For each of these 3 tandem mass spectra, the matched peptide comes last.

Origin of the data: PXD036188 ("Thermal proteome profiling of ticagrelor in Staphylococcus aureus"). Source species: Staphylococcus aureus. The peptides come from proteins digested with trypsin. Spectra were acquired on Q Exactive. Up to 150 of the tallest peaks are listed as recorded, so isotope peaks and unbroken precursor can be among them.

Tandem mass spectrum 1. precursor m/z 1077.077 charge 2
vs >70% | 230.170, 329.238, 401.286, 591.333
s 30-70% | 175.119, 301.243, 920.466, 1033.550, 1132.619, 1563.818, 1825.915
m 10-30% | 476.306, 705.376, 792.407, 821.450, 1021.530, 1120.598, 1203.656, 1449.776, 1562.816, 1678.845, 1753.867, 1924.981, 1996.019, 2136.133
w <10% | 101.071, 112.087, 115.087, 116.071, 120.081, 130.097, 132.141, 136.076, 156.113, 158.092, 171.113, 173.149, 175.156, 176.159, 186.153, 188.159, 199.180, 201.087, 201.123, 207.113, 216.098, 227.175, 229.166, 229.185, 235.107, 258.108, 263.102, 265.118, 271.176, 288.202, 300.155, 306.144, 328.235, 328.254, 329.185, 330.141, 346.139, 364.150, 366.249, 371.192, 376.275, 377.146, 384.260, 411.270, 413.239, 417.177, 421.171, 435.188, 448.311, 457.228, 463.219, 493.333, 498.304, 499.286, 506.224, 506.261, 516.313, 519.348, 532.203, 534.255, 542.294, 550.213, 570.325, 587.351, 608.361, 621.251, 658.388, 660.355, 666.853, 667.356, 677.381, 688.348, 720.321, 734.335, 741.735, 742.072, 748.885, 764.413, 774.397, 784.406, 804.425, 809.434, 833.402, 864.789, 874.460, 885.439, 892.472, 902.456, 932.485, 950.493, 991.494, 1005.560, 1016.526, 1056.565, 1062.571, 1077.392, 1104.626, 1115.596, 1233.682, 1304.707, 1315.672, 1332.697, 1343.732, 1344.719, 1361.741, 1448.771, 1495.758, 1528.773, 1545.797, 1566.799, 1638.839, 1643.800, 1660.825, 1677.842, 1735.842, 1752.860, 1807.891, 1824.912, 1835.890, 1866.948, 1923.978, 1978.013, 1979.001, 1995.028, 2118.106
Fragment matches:
mz,ion
175.119,y1
288.202,y2
401.286,y3
516.313,y4
587.351,y5
658.388,y6
821.450,y7
950.493,y8
1021.530,y9
1120.598,y10
1233.682,y11
1361.741,y12
1448.771,y13
1562.816,y14
1677.842,y15
1824.912,y16
329.238,b1
476.306,b2
591.333,b3
705.376,b4
792.407,b5
920.466,b6
1033.550,b7
1132.619,b8
1203.656,b9
1332.697,b10
1495.758,b11
1566.799,b12
1752.860,b14
158.092,y1-NH3
271.176,y2-NH3
384.260,y3-NH3
498.304,y4-H2O
499.286,y4-NH3
570.325,y5-NH3
804.425,y7-NH3
932.485,y8-H2O
1343.732,y12-H2O
1344.719,y12-NH3
1545.797,y14-NH3
1660.825,y15-NH3
1807.891,y16-NH3
688.348,b4-NH3
774.397,b5-H2O
902.456,b6-H2O
1016.526,b7-NH3
1115.596,b8-NH3
1315.672,b10-NH3
1735.842,b14-NH3
301.243,a1
448.311,a2
677.381,a4
764.413,a5
892.472,a6
1005.560,a7
1104.626,a8
1304.707,a10
171.113,int. VA
199.180,int. II-CO
201.087,int. AE
207.113,int. YA-CO
216.098,int. SQ
227.175,int. II
235.107,int. YA
258.108,int. AAD
263.102,int. FD
300.155,int. VAE
306.144,int. YAA
330.141,int. NSQ
346.139,int. AEY-H2O
364.150,int. AEY
371.192,int. AADI
377.146,int. FDN
413.239,int. LVAE
421.171,int. YAAD
435.188,int. AEYA
463.219,int. VAEY
101.071,immonium Q
112.087,immonium R-NH3
120.081,immonium F
136.076,immonium Y
230.170,tag ion
Best candidate: [TMT6plex]-VFDNSQLVAEYAADIIR 99%

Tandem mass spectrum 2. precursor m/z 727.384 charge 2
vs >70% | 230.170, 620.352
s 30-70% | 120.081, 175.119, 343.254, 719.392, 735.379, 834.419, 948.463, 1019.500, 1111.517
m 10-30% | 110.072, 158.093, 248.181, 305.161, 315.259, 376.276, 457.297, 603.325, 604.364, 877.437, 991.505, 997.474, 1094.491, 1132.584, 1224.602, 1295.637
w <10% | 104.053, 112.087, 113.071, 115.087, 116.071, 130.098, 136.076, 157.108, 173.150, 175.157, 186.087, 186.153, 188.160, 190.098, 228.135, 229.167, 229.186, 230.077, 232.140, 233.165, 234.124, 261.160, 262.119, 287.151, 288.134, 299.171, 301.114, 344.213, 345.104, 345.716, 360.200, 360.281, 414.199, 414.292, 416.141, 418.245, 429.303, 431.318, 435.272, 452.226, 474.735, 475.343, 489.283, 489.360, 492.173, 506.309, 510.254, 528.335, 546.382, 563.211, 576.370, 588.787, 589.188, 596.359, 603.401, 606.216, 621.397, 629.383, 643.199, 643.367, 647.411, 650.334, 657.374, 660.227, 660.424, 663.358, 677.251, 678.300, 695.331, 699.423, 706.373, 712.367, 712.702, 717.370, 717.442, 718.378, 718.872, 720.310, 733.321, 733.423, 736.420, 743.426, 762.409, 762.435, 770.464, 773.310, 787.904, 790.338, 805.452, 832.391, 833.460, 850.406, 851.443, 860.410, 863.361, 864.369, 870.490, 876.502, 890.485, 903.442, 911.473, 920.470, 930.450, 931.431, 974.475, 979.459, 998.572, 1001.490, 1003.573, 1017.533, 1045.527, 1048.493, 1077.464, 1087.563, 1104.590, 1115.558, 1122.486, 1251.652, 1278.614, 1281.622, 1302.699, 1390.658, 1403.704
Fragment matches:
mz,ion
175.119,y1
435.272,y3
506.309,y4
620.352,y5
735.379,y6
850.406,y7
997.474,y8
1111.517,y9
343.254,b1
457.297,b2
604.364,b3
719.392,b4
834.419,b5
948.463,b6
1019.500,b7
1132.584,b8
157.108,y1-H2O
158.093,y1-NH3
305.161,y2-NH3
418.245,y3-NH3
489.283,y4-NH3
603.325,y5-NH3
717.370,y6-H2O
832.391,y7-H2O
979.459,y8-H2O
1094.491,y9-NH3
930.450,b6-H2O
931.431,b6-NH3
1001.490,b7-H2O
1115.558,b8-NH3
315.259,a1
429.303,a2
576.370,a3
920.470,a6
991.505,a7
1104.590,a8
718.378,precursor-H2O^2
718.872,precursor-NH3^2
186.087,int. NA
230.077,int. DN
233.165,int. LF-CO
234.124,int. NF-CO
261.160,int. LF
262.119,int. NF
299.171,int. NAL
301.114,int. DNA
345.104,int. DDN
414.199,int. DNAL
416.141,int. DDNA
492.173,int. NFDD
112.087,immonium R-NH3
120.081,immonium F
230.170,tag ion
Best candidate: [TMT6plex]-INFDDNALFR 99%

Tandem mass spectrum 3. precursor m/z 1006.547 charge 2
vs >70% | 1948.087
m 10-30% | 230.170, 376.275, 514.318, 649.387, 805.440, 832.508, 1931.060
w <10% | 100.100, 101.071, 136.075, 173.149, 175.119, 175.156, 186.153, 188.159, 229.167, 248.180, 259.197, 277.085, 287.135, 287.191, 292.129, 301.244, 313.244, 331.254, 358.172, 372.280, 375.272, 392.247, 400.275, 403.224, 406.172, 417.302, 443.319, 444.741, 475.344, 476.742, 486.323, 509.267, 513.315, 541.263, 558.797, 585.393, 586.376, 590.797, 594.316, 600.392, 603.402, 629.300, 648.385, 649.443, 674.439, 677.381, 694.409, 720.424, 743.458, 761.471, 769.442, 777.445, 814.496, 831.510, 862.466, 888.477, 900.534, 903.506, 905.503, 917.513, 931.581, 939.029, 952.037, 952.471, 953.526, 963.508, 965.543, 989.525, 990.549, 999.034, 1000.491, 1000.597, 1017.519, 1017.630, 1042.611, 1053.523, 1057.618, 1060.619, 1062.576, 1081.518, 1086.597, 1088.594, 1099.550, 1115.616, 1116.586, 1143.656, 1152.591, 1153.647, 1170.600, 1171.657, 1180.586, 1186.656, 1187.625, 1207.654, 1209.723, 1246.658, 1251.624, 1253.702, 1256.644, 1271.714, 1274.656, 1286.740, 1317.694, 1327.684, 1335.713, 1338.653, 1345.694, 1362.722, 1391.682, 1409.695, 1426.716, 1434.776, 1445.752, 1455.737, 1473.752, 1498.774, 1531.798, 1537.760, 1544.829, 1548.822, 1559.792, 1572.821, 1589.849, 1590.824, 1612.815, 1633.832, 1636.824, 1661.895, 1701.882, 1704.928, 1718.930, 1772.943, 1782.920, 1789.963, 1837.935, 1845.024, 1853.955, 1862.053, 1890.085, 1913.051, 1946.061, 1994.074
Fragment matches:
mz,ion
376.275,y1
475.344,y2
603.402,y3
674.439,y4
761.471,y5
832.508,y6
931.581,y7
1060.619,y8
1207.654,y9
1335.713,y10
1498.774,y11
1612.815,y12
287.191,b1
400.275,b2
514.318,b3
677.381,b4
805.440,b5
952.471,b6
1081.518,b7
1180.586,b8
1251.624,b9
1338.653,b10
1409.695,b11
1537.760,b12
1636.824,b13
585.393,y3-H2O
586.376,y3-NH3
743.458,y5-H2O
814.496,y6-H2O
1042.611,y8-H2O
1143.656,y9-CH4SO
1271.714,y10-CH4SO
1317.694,y10-H2O
1434.776,y11-CH4SO
1548.822,y12-CH4SO
1661.895,y13-CH4SO
888.477,b6-CH4SO
1017.519,b7-CH4SO
1116.586,b8-CH4SO
1187.625,b9-CH4SO
1274.656,b10-CH4SO
1345.694,b11-CH4SO
1391.682,b11-H2O
1473.752,b12-CH4SO
1572.821,b13-CH4SO
259.197,a1
372.280,a2
486.323,a3
649.387,a4
777.445,a5
1053.523,a7
1152.591,a8
287.135,int. SAQ
358.172,int. ASAQ
406.172,int. NYQ
101.071,immonium Q
136.075,immonium Y
230.170,tag ion
Best candidate: [TMT6plex]-GINYQM[Oxidation]EVASAQVK[TMT6plex] 99%